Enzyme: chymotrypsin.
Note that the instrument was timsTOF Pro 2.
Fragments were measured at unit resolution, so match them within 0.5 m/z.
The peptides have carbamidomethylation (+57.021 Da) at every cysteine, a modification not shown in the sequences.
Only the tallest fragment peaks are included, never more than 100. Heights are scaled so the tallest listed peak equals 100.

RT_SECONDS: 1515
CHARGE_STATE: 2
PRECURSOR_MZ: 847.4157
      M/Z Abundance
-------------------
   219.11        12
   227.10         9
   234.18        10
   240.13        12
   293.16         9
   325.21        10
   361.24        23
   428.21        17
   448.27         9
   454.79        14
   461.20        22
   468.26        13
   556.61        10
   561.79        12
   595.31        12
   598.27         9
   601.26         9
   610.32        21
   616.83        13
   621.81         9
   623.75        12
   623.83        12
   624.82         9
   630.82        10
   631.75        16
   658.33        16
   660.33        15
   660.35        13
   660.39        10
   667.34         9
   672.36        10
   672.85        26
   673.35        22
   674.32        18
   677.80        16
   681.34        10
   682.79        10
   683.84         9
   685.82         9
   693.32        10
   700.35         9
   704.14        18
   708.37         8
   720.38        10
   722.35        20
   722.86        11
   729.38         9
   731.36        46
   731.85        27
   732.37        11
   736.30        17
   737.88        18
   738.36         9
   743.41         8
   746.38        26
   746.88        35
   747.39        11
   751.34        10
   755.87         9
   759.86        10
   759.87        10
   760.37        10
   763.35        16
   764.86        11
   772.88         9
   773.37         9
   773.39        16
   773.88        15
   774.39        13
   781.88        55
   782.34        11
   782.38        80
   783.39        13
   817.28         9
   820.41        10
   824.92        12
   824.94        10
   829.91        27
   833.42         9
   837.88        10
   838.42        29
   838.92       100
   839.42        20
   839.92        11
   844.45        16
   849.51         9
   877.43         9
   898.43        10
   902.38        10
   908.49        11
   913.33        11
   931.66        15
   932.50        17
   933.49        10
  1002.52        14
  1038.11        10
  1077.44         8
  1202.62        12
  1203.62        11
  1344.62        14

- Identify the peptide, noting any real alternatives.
  TTFPNKELADESQTL, probability 0.99

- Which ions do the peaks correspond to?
  361.24 y3, 448.27 y4, 763.35 y7, 1344.62 y12, 1002.52 b9, 731.36 b13^2, 781.88 b14^2, 672.36 b6-NH3, 746.38 y13^2 or y7-NH3, 838.42 parent-H2O^2

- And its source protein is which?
  NSFL1 cofactor p47 (NSFL1C, Q9UNZ2), residues 341 to 355.